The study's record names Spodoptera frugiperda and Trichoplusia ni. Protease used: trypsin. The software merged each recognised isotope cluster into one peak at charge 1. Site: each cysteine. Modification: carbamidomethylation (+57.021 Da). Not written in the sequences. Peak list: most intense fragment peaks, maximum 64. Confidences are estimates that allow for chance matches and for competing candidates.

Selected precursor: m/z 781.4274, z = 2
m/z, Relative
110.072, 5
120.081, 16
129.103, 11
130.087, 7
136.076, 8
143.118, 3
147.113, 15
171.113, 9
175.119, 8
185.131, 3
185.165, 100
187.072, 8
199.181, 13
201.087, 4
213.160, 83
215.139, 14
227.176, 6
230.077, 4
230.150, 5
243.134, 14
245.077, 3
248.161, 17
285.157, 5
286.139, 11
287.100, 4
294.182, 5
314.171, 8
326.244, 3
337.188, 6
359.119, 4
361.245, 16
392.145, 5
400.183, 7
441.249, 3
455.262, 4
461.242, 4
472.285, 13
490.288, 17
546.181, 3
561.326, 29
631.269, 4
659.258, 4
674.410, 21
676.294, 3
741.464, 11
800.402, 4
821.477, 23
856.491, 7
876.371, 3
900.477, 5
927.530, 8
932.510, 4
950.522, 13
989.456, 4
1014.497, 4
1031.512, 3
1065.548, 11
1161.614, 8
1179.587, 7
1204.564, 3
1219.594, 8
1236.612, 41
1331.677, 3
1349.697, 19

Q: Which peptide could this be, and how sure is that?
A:
#1 VLLGNDEFLAELTK (firm)

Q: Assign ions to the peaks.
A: imm. F at 120.081; y1-H2O+ at 129.103; y1-NH3+ at 130.087; internal LG-CO at 143.118; y1+ at 147.113; internal LG at 171.113; a2+ at 185.165; internal LL-CO at 199.181; internal AE at 201.087; b2+ at 213.160; internal LT at 215.139; internal LL at 227.176; internal ND at 230.077; y2-H2O+ at 230.150; internal EL at 243.134; internal DE at 245.077; y2+ at 248.161; internal LGN at 285.157; internal GND at 287.100; internal LAE at 314.171; b3+ at 326.244; internal NDE at 359.119; y3+ at 361.245; internal DEF at 392.145; internal LGND at 400.183; internal EFLA at 461.242; y4+ at 490.288; y5+ at 561.326; y6+ at 674.410; y7+ at 821.477; y8-H2O+ at 932.510; y8+ at 950.522; y9+ at 1065.548; y10+ at 1179.587; y11-NH3+ at 1219.594; y11+ at 1236.612; y12-H2O+ at 1331.677; y12+ at 1349.697

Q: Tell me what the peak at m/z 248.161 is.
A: That peak, m/z 248.161, is y2+: the last 2 residues (TK), charge 1+.

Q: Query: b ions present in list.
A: b2 and b3.

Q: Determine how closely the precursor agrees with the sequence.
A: By calculation the m/z is 781.4272, which means an error of +0.2 ppm.